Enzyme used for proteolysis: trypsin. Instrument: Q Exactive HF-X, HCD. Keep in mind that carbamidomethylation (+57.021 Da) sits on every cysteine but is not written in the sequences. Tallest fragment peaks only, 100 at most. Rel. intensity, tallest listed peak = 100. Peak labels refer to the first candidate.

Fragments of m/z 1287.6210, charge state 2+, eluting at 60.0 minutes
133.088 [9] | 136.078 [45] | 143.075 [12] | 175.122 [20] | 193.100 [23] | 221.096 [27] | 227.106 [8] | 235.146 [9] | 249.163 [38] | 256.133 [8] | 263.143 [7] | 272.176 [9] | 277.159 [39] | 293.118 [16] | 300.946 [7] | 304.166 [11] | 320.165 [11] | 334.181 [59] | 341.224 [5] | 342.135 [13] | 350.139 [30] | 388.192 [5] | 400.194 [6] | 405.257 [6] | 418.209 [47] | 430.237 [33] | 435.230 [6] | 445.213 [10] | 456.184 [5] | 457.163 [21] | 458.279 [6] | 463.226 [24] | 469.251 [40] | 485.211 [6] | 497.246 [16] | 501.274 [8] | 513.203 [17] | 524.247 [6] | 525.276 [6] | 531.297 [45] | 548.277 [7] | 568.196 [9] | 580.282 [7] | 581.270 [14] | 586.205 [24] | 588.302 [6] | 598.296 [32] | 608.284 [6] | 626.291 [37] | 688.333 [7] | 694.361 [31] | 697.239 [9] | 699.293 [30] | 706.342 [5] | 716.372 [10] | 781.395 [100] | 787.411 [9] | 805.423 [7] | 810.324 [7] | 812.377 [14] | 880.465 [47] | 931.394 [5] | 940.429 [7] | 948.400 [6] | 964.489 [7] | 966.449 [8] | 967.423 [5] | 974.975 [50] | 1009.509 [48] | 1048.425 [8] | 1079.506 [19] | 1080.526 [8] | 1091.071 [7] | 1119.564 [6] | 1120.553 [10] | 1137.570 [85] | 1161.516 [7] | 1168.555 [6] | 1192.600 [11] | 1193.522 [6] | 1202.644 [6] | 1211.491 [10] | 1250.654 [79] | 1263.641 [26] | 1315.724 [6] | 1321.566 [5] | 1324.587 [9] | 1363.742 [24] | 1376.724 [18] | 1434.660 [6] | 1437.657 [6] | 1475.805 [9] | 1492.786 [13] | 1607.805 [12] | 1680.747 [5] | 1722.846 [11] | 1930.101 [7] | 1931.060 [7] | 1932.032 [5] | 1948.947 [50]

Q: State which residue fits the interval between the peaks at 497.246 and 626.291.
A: Difference 129.045, in line with glutamate (E) (residue mass 129.043).

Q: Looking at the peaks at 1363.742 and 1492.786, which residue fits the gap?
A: The spacing comes out at 129.044. That corresponds to glutamate (E), residue mass 129.043.

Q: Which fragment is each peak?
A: y6 (781.40) | y9 (1137.57) | y10 (1250.65) | b3 (334.18) | y16 (1948.95) | y16 2+ (974.98) | y8 (1009.51) | y7 (880.47) | y3 (418.21) | Y immonium (136.08) | y4 (531.30) | a4 (469.25) | b2 (277.16) | a2 (249.16) | b5 (626.29) | a5 (598.30) | y5 (694.36) | internal PEDDEI (699.29) | internal GYE (350.14) | internal GY (221.10) | y11 (1363.74) | internal LGYE (463.23) | internal PEDDE (586.21) | internal GY-CO (193.10) | internal PEDD (457.16) | y1 (175.12) | b4 (497.25) | internal YE (293.12) | y12 (1492.79) | internal PED (342.14) | y13 (1607.81) | y14 (1722.85) | y2 (304.17) | b10 (1211.49) | b11 (1324.59) | internal EP (227.11) | b12 (1437.66) | b5-H2O (608.28) | y9-H2O (1119.56) | b8 (967.42)

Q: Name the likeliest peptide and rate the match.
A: {"YLGYEPEDDEIIQEVSYLNER": "99%"}

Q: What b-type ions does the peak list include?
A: b2, b3, b4, b5, b8, b10, b11 and b12.